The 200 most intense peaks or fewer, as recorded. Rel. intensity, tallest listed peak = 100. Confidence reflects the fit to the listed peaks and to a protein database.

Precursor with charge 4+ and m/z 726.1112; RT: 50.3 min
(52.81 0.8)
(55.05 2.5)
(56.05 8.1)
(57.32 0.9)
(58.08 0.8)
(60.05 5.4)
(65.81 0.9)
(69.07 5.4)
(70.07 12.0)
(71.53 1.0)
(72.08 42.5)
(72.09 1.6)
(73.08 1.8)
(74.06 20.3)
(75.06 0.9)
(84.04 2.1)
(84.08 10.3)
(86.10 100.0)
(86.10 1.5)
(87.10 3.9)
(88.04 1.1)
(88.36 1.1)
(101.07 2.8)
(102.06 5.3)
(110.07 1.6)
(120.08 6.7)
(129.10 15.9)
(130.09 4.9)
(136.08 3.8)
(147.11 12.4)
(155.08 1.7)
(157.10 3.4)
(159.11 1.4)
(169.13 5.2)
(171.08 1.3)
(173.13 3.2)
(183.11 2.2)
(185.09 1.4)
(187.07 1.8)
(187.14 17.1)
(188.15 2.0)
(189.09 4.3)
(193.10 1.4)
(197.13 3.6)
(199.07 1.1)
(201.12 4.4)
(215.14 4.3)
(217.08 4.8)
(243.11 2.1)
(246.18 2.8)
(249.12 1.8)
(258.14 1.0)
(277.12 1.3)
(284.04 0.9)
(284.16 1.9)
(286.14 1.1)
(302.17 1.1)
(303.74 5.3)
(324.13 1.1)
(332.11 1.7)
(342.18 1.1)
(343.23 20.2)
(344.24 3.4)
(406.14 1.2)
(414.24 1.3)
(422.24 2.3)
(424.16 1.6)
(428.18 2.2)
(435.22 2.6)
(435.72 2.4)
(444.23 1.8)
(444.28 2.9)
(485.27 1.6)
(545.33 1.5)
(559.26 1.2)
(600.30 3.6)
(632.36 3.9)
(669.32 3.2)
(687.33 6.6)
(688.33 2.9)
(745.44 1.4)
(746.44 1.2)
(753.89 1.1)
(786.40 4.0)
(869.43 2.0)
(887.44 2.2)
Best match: KGVEADSVTISEDYRPDFM[Oxidation]LSTTPVK [confident]
PTMs: oxidation on M19
Mass error: +1.5 ppm
Explained intensity: 86%
Neutral mass: 2900.416 Da
Annotated peaks: 86.10 is imm L/I, 72.08 is imm V, 74.06 is y_1 2+, 343.23 is y_3, 187.14 is internal-TI-CO, 129.10 is y_1-H2O, 147.11 is y_1, 70.07 is imm P, 84.08 is imm K-NH3, 120.08 is imm F, 687.33 is b_7, 60.05 is imm S, 102.06 is imm E, 169.13 is internal-PV-CO, 130.09 is y_1-NH3, 217.08 is internal-SE, 201.12 is internal-VT, 189.09 is internal-ST, 215.14 is internal-TI, 786.40 is b_8, 87.10 is imm L/I isotope, 632.36 is y_6, 136.08 is imm Y, 197.13 is internal-PV, 600.30 is b_6, 157.10 is internal-GV, 344.24 is y_3 isotope, 173.13 is internal-VT-CO, 669.32 is b_7-H2O, 688.33 is b_7 isotope, 444.28 is y_4, 246.18 is y_2, 435.22 is b_9-H2O 2+, 435.72 is b_9-NH3 2+, 887.44 is b_9, 183.11 is internal-VT-H2O, 84.04 is imm E-H2O, 188.15 is internal-TI-CO isotope, 869.43 is b_9-H2O, 284.16 is internal-TIS-H2O, 73.08 is imm V isotope, 444.23 is b_9 2+, 187.07 is internal-AD, 332.11 is internal-SED, 485.27 is b_5, 545.33 is y_5, 745.44 is y_7, 414.24 is b_4, 171.08 is internal-ST-H2O, 746.44 is y_7 isotope, 199.07 is internal-SE-H2O, 286.14 is internal-GVE, 88.04 is imm D, 302.17 is internal-TIS

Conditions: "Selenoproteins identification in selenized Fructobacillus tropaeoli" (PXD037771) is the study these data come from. The sample derives from Fructobacillus tropaeoli. Recorded for this sample: strain: CRL 2034; material: cell-free extract; medium: MRSf; time: 24 h growth; extract: size-exclusion chromatography selenium peak fraction, trypsin digest. Digestion of the proteins employed trypsin. Fragmentation was carried out by HCD, with Q Exactive HF as the instrument.